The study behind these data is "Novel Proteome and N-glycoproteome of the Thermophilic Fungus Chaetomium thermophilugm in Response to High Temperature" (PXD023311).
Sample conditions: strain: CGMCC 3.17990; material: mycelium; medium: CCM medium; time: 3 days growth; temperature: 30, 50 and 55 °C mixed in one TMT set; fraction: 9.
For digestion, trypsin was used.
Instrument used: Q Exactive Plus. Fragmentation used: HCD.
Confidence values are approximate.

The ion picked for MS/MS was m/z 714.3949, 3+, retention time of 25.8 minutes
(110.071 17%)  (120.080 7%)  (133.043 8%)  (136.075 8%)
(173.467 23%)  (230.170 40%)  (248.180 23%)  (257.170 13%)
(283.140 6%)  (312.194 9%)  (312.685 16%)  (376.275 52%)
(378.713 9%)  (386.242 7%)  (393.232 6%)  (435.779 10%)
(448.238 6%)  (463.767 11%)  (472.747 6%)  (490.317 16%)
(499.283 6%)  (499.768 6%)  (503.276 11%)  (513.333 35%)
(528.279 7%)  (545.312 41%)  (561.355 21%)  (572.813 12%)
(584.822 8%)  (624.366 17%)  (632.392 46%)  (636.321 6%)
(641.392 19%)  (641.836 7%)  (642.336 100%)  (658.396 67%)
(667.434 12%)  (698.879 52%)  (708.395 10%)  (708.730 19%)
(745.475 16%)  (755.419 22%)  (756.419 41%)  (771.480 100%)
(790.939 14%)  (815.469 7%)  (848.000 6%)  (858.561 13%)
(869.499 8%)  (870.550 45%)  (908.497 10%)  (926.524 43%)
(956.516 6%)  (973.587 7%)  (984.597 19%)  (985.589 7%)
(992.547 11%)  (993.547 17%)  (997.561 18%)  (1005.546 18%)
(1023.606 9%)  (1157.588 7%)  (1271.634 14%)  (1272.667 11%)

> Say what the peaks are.
110.07 immonium H | 133.04 immonium C(cam) | 230.17 tag ion | 257.17 y2^2 | 312.69 y3-NH3^2 | 376.28 y1 | 378.71 y4^2 | 463.77 y6^2 | 499.28 y7^2 | 513.33 y2 | 545.31 b3 | 624.37 y3-NH3 | 636.32 y9^2 | 641.39 y3 | 658.40 b4 | 708.40 prec-H2O^3 | 708.73 prec-H2O^3+i | 756.42 y4 | 771.48 b5 | 869.50 y5 | 870.55 b6 | 926.52 y6 | 984.60 b7 | 997.56 y7 | 1157.59 y8 | 1271.63 y9

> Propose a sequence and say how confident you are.
(+229.16)-SIDILVNC(+57.02)AGLDQHK(+229.16) (0.99)

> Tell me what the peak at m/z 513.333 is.
The signal at m/z 513.333 is annotated y2: the last 2 residues (HK), charge 1+.

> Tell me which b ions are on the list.
b3, b4, b5, b6 and b7.

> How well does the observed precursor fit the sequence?
Since the calculated m/z is 714.3978, the error works out to -4.1 ppm.